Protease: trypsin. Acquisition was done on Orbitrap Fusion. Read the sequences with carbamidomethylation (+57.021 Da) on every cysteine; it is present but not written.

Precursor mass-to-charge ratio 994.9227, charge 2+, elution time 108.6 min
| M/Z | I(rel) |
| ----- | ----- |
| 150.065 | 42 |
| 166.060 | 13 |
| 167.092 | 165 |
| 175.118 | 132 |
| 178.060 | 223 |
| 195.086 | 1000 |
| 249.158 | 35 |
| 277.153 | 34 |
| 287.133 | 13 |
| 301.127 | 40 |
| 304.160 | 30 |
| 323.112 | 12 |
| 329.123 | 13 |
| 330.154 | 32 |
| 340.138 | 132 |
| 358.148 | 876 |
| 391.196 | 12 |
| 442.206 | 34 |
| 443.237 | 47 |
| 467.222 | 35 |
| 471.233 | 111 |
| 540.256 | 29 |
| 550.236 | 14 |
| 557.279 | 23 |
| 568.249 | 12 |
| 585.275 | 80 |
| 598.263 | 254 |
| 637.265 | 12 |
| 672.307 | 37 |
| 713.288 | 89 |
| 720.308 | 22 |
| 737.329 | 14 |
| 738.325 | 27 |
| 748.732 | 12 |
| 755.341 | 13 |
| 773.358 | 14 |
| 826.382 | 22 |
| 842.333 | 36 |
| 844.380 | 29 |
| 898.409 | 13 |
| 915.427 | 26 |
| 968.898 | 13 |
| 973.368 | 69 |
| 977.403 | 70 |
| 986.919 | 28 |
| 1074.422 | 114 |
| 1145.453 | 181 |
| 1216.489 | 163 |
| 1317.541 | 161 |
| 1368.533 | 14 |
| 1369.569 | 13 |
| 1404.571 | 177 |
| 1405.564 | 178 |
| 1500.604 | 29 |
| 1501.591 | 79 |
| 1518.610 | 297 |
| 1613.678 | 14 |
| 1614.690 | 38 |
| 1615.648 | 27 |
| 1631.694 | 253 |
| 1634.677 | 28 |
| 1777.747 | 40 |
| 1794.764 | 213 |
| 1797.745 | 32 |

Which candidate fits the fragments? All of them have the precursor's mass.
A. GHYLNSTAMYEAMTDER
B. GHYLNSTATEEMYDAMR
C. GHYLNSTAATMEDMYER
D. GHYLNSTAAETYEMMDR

Candidate C, GHYLNSTAATMEDMYER. The matched b and y ions number 16 for A, 15 for B, 22 for C and 17 for D.

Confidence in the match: near certain, 99%
Peak identities: 167.092 a2; 175.118 y1; 195.086 b2; 249.158 int(YL-28); 277.153 int(YL); 287.133 y2-17; 301.127 int(HY); 304.160 y2; 330.154 a3; 340.138 b3-18; 358.148 b3; 391.196 int(YLN); 443.237 a4; 467.222 y3; 471.233 b4; 557.279 a5; 568.249 b5-17; 585.275 b5; 598.263 y4; 672.307 b6; 713.288 y5; 755.341 b7-18; 773.358 b7; 826.382 b8-18; 842.333 y6; 915.427 b9; 973.368 y7; 1074.422 y8; 1145.453 y9; 1216.489 y10; 1317.541 y11; 1404.571 y12; 1405.564 y12 M+1; 1500.604 y13-18; 1501.591 y13-17; 1518.610 y13; 1613.678 y14-18; 1631.694 y14; 1794.764 y15